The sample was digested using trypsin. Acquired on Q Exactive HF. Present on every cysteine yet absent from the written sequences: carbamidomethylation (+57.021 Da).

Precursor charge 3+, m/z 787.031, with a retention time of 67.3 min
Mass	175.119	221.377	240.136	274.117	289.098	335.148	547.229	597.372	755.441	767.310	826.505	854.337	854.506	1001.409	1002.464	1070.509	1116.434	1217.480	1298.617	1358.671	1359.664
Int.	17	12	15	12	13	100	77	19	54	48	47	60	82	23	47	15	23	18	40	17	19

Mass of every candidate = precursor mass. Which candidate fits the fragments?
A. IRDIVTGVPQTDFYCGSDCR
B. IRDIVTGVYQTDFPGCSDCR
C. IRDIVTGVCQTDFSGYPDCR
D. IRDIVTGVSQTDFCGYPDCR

Best fit: C
The b and y ion matches total 5 for A, 5 for B, 13 for C and 8 for D.

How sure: 0.99
Peak assignments: 175.119: y1, 335.148: y2, 547.229: y4, 274.117: y4 2+, 767.310: y6, 854.337: y7, 1001.409: y8, 1116.434: y9, 1217.480: y10, 597.372: b5, 755.441: b7, 854.506: b8, 1358.671: b12, 826.505: a8, 289.098: int(CQ), 1359.664: b12 isotope